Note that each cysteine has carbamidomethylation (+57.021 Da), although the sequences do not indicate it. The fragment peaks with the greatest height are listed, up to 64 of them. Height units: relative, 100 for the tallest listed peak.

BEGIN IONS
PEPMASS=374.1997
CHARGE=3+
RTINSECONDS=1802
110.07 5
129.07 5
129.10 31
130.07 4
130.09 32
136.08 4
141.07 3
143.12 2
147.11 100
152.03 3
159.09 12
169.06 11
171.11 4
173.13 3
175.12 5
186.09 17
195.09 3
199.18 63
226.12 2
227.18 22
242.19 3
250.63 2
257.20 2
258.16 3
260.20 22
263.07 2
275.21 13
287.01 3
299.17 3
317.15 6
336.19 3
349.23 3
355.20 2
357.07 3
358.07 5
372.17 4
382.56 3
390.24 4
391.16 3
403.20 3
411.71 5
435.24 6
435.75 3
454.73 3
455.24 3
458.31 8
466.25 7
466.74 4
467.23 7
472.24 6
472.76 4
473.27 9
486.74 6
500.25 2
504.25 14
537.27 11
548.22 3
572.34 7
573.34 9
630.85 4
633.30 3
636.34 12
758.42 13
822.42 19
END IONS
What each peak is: 147.11 = y1, 275.21 = y2, 390.24 = y3, 537.27 = y4, 636.34 = y5, 822.42 = y6, 411.71 = y6(2+), 504.25 = y8(2+), 171.11 = b2, 299.17 = b3, 129.10 = y1-18, 130.09 = y1-17, 257.20 = y2-18, 473.27 = y4-64, 572.34 = y5-64, 758.42 = y6-64, 403.20 = y6-17(2+), 466.74 = y7-18(2+), 143.12 = a2, 186.09 = int. GQ, 263.07 = int. M[Oxidation]D, 372.17 = int. GQW, 391.16 = int. M[Oxidation]DK, 548.22 = int. WVM[Oxidation]D, 159.09 = imm. W
Candidates, best first: {"IGQWVM[Oxidation]DKK": "99%"}
Elemental formula: C50H81N13O14S | Calculated mass: 1119.5747 Da | Error: +2.3 ppm | Matched intensity: 56% | Backbone bonds with an ion: 8 of 8 | Order not shown by the fragments: none

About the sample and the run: Sampled organism(s): Homo sapiens. Fragmentation by HCD.